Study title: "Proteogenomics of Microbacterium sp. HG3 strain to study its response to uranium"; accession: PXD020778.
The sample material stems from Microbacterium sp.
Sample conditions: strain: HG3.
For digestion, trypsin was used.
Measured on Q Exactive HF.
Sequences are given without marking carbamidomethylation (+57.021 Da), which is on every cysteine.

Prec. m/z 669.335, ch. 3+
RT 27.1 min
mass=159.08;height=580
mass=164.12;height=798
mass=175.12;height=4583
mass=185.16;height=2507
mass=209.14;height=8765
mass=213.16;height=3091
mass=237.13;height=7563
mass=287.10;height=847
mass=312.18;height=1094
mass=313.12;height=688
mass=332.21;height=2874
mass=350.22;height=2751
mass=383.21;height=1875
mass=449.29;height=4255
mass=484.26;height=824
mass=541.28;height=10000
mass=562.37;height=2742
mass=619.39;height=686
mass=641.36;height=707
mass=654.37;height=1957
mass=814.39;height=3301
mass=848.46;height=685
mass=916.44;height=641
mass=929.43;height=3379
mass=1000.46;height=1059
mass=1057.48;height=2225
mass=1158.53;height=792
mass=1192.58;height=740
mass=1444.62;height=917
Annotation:
- y1, 175.12
- y2, 312.18
- y3, 383.21
- y4, 484.26
- y5, 541.28
- y6, 654.37
- y7, 814.39
- y8, 929.43
- y9, 1000.46
- y10, 1057.48
- y11, 1158.53
- y15, 1444.62
- b2, 237.13
- b3, 350.22
- b4, 449.29
- b5, 562.37
- b6, 619.39
- b9, 848.46
- b13, 1192.58
- b19²⁺, 916.44
- b3-H2O, 332.21
- a2, 209.14
- internal-TG, 159.08
- internal-VI-CO, 185.16
- internal-VI, 213.16
- internal-GGGD, 287.10
Proposed sequence: HVIVIGGGDTGADCIGTAHR
Match confidence: 99%
Competing matches: none found
Mods: only the fixed ones
Formula: C83H136N28O28S
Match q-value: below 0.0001
Precursor neutral mass: 2004.983 Da
Order not shown by the fragments: H1-V2, G7-D9